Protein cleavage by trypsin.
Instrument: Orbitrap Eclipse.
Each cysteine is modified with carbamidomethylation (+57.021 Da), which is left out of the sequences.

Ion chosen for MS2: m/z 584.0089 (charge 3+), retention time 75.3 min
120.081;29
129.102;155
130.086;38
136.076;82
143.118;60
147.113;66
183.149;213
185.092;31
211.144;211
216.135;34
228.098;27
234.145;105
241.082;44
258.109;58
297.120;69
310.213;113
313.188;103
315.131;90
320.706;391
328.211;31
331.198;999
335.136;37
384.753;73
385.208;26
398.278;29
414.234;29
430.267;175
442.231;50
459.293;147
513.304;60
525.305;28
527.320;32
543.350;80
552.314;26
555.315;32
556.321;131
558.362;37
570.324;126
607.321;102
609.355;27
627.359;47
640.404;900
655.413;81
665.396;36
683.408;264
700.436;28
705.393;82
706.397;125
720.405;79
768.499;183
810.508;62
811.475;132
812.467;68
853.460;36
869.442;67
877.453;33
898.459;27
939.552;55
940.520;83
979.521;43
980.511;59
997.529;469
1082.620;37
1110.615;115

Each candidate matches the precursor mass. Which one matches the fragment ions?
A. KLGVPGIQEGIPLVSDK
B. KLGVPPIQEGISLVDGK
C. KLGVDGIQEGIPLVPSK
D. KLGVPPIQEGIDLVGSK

KLGVDGIQEGIPLVPSK, choice C. b and y ion matches: 3 for A, 3 for B, 17 for C and 4 for D.

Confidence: 99%
Peak annotations: 331.20 -> y3, 640.40 -> y6, 997.53 -> b10, 320.71 -> y6²⁺, 683.41 -> b7, 183.15 -> int(IP-CO), 211.14 -> int(IP), 430.27 -> y4, 129.10 -> y1-H2O, 811.48 -> b8, 570.32 -> b6, 1110.62 -> b11, 310.21 -> int(PLV), 234.15 -> y2, 313.19 -> y3-H2O, 315.13 -> int(QEG), 940.52 -> b9, 655.41 -> a7, 543.35 -> y5, 297.12 -> int(QEG-H2O), 147.11 -> y1, 810.51 -> y8, 513.30 -> b5, 980.51 -> b10-NH3, 258.11 -> int(QE), 939.55 -> y9, 979.52 -> b10-H2O, 130.09 -> y1-NH3, 1082.62 -> a11, 665.40 -> b7-H2O, 216.14 -> y2-H2O, 185.09 -> int(PS), 398.28 -> b4, 525.31 -> y10-H2O²⁺, 385.21 -> int(LGVD), 552.31 -> b6-H2O